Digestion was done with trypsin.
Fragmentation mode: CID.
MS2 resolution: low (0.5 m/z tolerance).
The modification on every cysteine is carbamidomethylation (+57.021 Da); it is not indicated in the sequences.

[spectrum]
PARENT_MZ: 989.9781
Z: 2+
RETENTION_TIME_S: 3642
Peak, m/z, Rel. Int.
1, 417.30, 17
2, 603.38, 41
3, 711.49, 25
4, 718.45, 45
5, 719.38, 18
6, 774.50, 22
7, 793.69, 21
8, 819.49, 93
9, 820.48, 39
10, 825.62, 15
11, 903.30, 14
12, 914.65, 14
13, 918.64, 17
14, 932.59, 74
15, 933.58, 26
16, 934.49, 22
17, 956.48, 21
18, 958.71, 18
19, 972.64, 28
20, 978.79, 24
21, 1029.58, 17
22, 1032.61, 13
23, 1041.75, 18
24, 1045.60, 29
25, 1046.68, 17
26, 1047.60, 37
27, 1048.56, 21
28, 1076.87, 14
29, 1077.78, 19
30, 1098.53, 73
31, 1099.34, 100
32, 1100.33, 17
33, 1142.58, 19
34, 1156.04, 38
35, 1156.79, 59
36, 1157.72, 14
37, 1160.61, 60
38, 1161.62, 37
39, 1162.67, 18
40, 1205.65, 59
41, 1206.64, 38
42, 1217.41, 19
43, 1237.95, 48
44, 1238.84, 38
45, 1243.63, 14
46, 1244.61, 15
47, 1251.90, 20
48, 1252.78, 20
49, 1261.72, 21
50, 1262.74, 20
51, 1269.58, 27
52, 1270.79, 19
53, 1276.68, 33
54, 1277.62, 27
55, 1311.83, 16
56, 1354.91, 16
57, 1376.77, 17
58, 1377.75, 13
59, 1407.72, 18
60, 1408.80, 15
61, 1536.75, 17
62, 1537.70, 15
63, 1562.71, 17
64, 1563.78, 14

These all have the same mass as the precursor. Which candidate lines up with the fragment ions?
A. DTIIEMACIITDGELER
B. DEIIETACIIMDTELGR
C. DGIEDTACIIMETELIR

Answer: A
Compare the matched b and y ions: 18 for A, 4 for B and 2 for C.

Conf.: 99%
Ions assigned:
- 819.49: y7
- 932.59: y8
- 1160.61: b10
- 1205.65: y10
- 718.45: y6
- 603.38: y5
- 820.48: y7 13C
- 1206.64: y10 13C
- 1047.60: b9
- 1161.62: b10 13C
- 1276.68: y11
- 1045.60: y9
- 1277.62: y11 13C
- 933.58: y8 13C
- 774.50: b7
- 1048.56: b9 13C
- 1261.72: b11
- 1262.74: b11 13C
- 1142.58: b10-H2O
- 1407.72: y12
- 719.38: y6 13C
- 1046.68: y9 13C
- 417.30: y3
- 1029.58: b9-H2O
- 1376.77: b12
- 1562.71: b14
- 1536.75: y13
- 1537.70: y13 13C
- 825.62: y14(2+)
- 1408.80: y12 13C
- 1563.78: b14 13C
- 1243.63: b11-H2O
- 1377.75: b12 13C